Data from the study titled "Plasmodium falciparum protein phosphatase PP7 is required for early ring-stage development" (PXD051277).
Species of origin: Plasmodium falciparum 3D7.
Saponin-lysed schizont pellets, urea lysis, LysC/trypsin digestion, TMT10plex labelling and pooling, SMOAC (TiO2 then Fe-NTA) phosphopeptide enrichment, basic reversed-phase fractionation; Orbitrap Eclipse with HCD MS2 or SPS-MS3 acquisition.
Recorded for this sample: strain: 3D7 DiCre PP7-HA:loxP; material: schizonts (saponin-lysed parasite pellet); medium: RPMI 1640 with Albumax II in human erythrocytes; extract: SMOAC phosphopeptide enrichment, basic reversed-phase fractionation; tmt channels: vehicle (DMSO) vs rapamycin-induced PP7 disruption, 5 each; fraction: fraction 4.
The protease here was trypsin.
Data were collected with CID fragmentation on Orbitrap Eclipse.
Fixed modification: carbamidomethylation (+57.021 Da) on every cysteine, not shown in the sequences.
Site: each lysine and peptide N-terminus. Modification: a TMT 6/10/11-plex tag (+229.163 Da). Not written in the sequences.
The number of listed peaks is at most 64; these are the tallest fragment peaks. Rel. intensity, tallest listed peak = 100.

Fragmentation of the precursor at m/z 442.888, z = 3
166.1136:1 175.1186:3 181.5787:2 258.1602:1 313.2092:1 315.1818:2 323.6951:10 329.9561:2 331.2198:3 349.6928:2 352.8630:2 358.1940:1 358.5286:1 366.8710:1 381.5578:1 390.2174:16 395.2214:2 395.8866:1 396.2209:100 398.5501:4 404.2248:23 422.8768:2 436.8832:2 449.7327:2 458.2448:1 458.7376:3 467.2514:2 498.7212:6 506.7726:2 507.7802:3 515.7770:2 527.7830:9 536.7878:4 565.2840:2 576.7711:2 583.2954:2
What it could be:
1) RENS(ph)AERR [99%]
Modifications: phosphorylation on S4; Molecular formula: C46[13C]4H89N19[15N]O20P; Monoisotopic mass: 1325.6404 Da; Intensity explained: 16%; Cleavages seen: 4 of 7; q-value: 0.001; Protein match: Splicing factor U2AF small subunit, putative (PF3D7_1119300, Q8IIH4); Organism: Plasmodium falciparum; Residues the ladder does not order: R1-E2, S4-E6
Fragment annotation:
175.1186,y_1+
331.2198,y_2+
166.1136,y_2++
258.1602,b_2++
315.1818,b_3++
498.7212,b_6++
576.7711,b_7++
313.2092,y_2-H2O+
349.6928,b_4-H3PO4++
449.7327,b_6-H3PO4++
527.7830,b_7-H3PO4++
436.8832,p-H2O+++